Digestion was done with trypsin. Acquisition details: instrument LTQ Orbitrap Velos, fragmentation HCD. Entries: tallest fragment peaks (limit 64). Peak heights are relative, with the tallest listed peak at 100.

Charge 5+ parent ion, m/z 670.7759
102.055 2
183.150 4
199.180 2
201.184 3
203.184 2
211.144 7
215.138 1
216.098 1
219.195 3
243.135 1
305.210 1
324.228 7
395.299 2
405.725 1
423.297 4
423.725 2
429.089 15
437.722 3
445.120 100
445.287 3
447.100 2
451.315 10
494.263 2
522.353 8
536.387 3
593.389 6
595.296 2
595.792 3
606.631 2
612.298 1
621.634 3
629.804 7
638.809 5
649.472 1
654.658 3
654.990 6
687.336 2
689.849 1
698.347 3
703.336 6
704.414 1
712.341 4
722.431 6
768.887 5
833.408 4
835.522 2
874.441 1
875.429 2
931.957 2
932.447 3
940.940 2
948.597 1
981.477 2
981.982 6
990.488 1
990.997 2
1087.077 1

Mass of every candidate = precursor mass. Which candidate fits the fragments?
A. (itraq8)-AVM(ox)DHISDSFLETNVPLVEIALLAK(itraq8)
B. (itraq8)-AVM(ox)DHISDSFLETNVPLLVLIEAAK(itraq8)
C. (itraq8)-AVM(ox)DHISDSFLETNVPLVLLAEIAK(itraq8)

The answer is B. Matched b and y ions stand at 12 for A, 16 for B and 14 for C.

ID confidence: 99%
Peak labels: imm. E = 102.06 | cleaved tag = 305.21 | int. PLL = 324.23 | int. VPLL = 423.30 | b5++ = 437.72 | y1 = 451.32 | b6++ = 494.26 | y2 = 522.35 | int. PLLVL = 536.39 | y3 = 593.39 | b8++ = 595.30 | b8++ iso1 = 595.79 | b9-H2O++ = 629.80 | b9++ = 638.81 | b10-H2O++ = 703.34 | y4-H2O = 704.41 | b10++ = 712.34 | y4 = 722.43 | b11++ = 768.89 | b12++ = 833.41 | y5 = 835.52 | b5 = 874.44 | b14-H2O++ = 931.96 | b14-NH3++ = 932.45 | b14++ = 940.94 | y6 = 948.60 | b15-H2O++ = 981.48 | b15-NH3++ = 981.98 | b15++ = 990.49 | b15++ iso1 = 991.00